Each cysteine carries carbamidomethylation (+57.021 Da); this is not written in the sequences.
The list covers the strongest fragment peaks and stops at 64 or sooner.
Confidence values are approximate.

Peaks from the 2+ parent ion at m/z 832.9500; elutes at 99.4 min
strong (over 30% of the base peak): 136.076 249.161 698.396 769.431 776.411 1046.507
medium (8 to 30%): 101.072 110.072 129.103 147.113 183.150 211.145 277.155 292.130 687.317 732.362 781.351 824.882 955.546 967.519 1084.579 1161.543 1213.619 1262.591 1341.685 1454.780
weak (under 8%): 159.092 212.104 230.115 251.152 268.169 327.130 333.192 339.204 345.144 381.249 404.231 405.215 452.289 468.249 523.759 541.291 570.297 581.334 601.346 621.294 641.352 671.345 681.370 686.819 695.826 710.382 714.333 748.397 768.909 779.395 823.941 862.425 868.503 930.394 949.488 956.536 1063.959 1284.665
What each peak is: 147.113: y1, 601.346: y6, 698.396: y7, 769.431: y8, 868.503: y9, 955.546: y10, 1084.579: y11, 1213.619: y12, 1284.665: y13, 1341.685: y14, 671.345: y14^2, 1454.780: y15, 776.411: y16^2, 211.145: b2, 381.249: b4, 452.289: b5, 581.334: b6, 710.382: b7, 967.519: b10, 129.103: y1-H2O, 681.370: y7-NH3, 779.395: b8-H2O, 949.488: b10-H2O, 183.150: a2, 823.941: p-H2O^2, 212.104: PGG internal, 268.169: PLG internal, 339.204: PLGA internal, 468.249: PLGAE internal
Likeliest peptide: LPLGAEESVAPPGGSRK (0.99)
Mods: none; Theoretical neutral mass: 1663.8893 Da; Precursor error: -2.3 ppm; From protein: Nuclear factor of activated T-cells, cytoplasmic 4 (NFATC4, Q14934); Protein's organism: Homo sapiens

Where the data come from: The material is from Homo sapiens. The fragmentation method was HCD.